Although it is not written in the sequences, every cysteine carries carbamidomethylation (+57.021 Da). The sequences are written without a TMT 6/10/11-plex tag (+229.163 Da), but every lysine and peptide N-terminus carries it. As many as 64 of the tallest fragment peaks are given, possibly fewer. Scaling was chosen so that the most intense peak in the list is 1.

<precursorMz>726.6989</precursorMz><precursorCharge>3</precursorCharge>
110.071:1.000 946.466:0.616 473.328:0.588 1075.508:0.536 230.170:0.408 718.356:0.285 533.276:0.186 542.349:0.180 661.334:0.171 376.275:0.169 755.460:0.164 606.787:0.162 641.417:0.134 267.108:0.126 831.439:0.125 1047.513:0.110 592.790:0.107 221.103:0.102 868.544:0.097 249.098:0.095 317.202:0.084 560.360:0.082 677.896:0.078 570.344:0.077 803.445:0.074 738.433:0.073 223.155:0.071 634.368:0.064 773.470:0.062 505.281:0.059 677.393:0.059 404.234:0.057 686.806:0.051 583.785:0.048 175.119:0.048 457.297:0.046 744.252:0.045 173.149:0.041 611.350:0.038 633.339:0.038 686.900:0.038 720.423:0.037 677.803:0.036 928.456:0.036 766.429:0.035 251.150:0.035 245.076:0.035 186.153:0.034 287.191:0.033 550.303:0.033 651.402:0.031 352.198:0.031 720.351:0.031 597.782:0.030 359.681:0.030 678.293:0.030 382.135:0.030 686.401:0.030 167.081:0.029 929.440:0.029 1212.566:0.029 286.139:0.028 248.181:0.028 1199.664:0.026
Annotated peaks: y1 +K = 376.275, y2 +P = 473.328, b1 +S = 317.202, b2 +S = 404.234, b3 +E = 533.276, b4 +Q = 661.334, b5 +G = 718.356, b6 +L = 831.439, b7 +D = 946.466, b8 +E = 1075.508, b9 +H = 1212.566, b9^2 = 606.787, b11^2 +IN = 720.351, y3-H3PO4 = 542.349, y4-H3PO4 = 641.417, y5-H3PO4 = 755.460, y6-H3PO4 = 868.544, b7-H2O = 928.456, b7-NH3 = 929.440, b9-H2O^2 = 597.782, a3 = 505.281, a4 = 633.339, a6 = 803.445, a8 = 1047.513, internal-HI-CO = 223.155, internal-DE = 245.076, internal-EH-H2O = 249.098, internal-HI = 251.150, internal-EH = 267.108, internal-GLD = 286.139, internal-DEH = 382.135, imm H = 110.071, cleaved tag = 230.170
Match: SSEQGLDEHINVS(ph)PK - firm
Formula: C84[13C]8H151N22[15N]2O34P | Theoretical neutral mass: 2177.0771 Da | Matched intensity: 79% | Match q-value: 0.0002 | Protein's organism: Homo sapiens | Neutral mass: 2177.075 Da | Order taken from the database: I10-N11, V12-S13

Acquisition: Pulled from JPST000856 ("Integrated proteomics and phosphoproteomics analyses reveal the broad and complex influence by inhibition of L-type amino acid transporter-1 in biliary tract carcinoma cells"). Source species: Homo sapiens. Digestion: trypsin. Mass spectrometer used: Q Exactive.